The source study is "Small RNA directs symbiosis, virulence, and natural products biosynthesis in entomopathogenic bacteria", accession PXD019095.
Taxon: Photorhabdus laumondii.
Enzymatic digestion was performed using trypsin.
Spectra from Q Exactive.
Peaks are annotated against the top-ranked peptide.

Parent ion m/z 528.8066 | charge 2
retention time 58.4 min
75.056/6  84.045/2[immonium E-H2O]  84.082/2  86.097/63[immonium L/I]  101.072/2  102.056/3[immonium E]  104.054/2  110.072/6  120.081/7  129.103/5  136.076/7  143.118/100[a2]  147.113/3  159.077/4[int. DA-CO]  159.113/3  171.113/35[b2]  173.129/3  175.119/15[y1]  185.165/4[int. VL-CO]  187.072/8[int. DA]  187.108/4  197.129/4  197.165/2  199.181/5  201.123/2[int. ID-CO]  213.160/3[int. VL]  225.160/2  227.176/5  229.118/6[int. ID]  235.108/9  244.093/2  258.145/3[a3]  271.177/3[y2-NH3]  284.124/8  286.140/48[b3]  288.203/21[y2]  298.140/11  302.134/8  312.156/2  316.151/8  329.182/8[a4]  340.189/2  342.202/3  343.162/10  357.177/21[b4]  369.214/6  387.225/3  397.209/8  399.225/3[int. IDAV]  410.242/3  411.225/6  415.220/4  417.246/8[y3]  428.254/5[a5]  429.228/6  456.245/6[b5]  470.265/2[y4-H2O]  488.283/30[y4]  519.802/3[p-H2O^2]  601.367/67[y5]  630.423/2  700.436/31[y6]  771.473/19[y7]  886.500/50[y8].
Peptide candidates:
1. GIDAVLAELR (99%)
Elemental formula: C46H81N13O15 | Theoretical neutral mass: 1055.5975 Da | Share of listed intensity explained: 77% | Bonds covered: 8 of 9 | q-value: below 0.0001 | Organism: Photorhabdus laumondii | Neutral mass: 1055.599 Da